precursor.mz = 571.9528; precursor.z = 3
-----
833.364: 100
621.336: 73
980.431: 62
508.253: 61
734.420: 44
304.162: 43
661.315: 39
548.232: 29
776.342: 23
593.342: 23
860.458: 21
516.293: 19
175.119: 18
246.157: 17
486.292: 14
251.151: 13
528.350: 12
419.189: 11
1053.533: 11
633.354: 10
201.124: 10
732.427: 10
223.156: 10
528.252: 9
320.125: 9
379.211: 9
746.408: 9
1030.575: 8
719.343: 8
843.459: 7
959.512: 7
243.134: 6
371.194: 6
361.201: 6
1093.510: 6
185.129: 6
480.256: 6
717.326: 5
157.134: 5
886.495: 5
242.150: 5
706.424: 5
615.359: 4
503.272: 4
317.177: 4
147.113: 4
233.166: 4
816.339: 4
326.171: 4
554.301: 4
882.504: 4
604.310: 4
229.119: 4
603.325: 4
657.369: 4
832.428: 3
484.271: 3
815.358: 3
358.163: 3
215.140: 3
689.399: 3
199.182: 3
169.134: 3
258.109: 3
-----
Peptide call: HIQE(+14.02)VLFGDLEDER
Reliability: less likely
Observed mass: 1712.837 Da
Fragment assignments:
833.364: y7
621.336: b5
980.431: y8
734.420: b6
304.162: y2
661.315: y5
548.232: y4
776.342: y6
593.342: a5
175.119: y1
251.151: b2
419.189: y3
1053.533: b9
201.124: internal DL-28
223.156: a2
320.125: internal FGD
379.211: b3
243.134: internal E(+14.02)V
371.194: internal QE(+14.02)V
361.201: b3-18
1093.510: y9
242.150: internal IQ
706.424: a6
816.339: y7-17
604.310: b5-17
229.119: internal DL
603.325: b5-18
815.358: y7-18
358.163: internal DLE
215.140: internal E(+14.02)V-28

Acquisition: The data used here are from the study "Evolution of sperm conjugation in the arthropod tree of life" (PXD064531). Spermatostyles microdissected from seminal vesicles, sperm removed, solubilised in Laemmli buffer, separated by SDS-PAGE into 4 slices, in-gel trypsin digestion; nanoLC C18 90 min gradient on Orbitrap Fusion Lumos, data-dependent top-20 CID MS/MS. The sample: organism: Cuerna striata; material: spermatostyles (pooled from several males); extract: SDS-PAGE gel slice, in-gel tryptic digest; fraction: gel slice 2. Digestion of the proteins employed trypsin. The data come from Orbitrap Fusion Lumos.